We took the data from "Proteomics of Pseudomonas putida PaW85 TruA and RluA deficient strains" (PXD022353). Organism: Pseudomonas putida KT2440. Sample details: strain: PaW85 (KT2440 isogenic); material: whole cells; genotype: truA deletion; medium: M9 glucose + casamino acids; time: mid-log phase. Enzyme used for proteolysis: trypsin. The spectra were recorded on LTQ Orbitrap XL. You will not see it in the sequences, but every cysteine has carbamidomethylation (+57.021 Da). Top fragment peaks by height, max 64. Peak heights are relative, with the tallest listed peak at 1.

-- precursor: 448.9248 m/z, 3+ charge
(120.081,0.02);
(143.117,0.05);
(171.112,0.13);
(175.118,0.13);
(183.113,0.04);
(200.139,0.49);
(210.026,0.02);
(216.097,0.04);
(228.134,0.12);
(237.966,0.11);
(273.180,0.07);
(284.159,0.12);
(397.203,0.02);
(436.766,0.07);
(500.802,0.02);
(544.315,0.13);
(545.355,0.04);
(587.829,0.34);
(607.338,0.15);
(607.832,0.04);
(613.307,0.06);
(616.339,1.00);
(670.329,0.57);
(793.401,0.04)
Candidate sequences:
1. LGSSQVLDTIRR (prob. 0.99)
Modified residues: none
Formula: C56H101N19O19
Calculated monoisotopic mass: 1343.7521 Da
Error: +0.3 ppm
Explained intensity: 74%
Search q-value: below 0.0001
Source protein: NAD kinase (nadK, Q88LC3)
Location: 13-24
Order not fixed by the main ion series: V6-D8, T9-R11
Interpreted peaks:
616.34: y11(2+)
200.14: int QV-CO
587.83: y10(2+)
607.34: y11-H2O(2+)
544.32: y9(2+)
171.11: b2
175.12: y1
228.13: int QV
436.77: y7(2+)
273.18: y4(2+)
143.12: a2
607.83: y11-NH3(2+)
545.36: y4
216.10: int SQ
500.80: y8(2+)